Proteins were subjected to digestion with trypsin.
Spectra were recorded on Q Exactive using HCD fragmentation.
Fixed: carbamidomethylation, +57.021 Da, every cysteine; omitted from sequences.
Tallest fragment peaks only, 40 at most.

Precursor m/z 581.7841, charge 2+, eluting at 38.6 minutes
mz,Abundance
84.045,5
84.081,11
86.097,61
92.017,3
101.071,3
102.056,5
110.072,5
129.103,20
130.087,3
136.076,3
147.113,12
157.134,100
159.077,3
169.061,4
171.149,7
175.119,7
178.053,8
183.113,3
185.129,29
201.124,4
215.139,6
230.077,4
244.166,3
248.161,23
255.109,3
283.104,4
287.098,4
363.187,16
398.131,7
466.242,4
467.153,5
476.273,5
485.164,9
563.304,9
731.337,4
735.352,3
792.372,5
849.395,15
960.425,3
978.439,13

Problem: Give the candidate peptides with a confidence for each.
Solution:
1. AIEGGGDSIDTK [0.99]

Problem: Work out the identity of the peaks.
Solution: 84.045 E-H2O immonium | 84.081 K-NH3 immonium | 86.097 L/I immonium | 102.056 E immonium | 129.103 y(1)-H2O | 130.087 y(1)-NH3 | 147.113 y(1) | 157.134 a(2) | 183.113 internal SI-H2O | 185.129 b(2) | 201.124 internal SI | 230.077 internal GGD | 248.161 y(2) | 287.098 internal GGGD | 363.187 y(3) | 476.273 y(4) | 563.304 y(5) | 735.352 y(7) | 792.372 y(8) | 849.395 y(9) | 960.425 y(10)-H2O | 978.439 y(10)

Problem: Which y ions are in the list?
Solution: y1, y2, y3, y4, y5, y7, y8, y9 and y10.

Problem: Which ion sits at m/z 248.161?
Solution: m/z 248.161 is due to y(2), that is, the last 2 residues (TK), charge 1+.

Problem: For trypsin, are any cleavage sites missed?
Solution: Zero missed sites.

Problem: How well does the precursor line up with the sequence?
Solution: Calculation gives m/z 581.7829, hence an error of +2.0 ppm.